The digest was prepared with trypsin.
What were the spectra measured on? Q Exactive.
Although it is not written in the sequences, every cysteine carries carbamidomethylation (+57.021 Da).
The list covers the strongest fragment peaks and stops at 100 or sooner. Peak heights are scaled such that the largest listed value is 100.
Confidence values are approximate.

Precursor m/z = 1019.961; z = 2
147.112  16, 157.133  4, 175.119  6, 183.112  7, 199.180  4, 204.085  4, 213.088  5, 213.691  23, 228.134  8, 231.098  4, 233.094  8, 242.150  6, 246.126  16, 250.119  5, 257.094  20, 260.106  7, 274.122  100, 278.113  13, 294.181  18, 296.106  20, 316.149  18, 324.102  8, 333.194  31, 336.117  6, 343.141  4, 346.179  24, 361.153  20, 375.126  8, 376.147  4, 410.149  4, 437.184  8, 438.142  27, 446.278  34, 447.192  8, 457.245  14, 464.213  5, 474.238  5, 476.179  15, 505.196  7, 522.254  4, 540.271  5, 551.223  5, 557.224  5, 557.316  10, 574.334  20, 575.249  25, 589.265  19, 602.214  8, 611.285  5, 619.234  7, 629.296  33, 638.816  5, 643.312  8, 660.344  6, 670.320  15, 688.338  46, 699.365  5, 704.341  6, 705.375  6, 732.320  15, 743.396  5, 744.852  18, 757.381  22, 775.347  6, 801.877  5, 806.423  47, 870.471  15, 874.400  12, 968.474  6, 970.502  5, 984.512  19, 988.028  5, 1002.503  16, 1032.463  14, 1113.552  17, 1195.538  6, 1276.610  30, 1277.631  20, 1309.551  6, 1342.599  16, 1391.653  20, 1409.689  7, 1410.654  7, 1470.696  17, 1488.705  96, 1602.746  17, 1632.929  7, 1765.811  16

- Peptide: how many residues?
  16 amino acid residues.

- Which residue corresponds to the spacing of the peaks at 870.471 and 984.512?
  Delta = 114.041; match: asparagine (N) (residue mass 114.043).

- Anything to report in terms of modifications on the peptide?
  No, nothing to report.

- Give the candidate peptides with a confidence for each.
  LCYNPDYENLKGDYFK 99%

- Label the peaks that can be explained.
  y1 (147.11), int. PD (213.09), int. NL (228.13), a2 (246.13), int. YN-CO (250.12), b2 (274.12), int. YN (278.11), y2 (294.18), int. CY-CO (296.11), int. CY (324.10), int. GDY (336.12), b3 (437.18), int. CYN (438.14), y3 (457.25), int. KGDY (464.21), int. PDYE (505.20), b4 (551.22), y5-H2O (611.29), int. PDYEN (619.23), y5 (629.30), y10^2 (638.82), int. PDYENL (732.32), y12^2 (744.85), y6 (757.38), y13^2 (801.88), y7 (870.47), y14-H2O^2 (874.40), y8 (984.51), y9 (1113.55), y10 (1276.61), y11 (1391.65), b11 (1410.65), y12-H2O (1470.70), y12 (1488.71), y13 (1602.75), y14 (1765.81)

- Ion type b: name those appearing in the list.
  b2, b3, b4 and b11.

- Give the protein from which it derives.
  glutathione transferase (DPMN_000426, A0A9D4MI44), residues 88 to 103.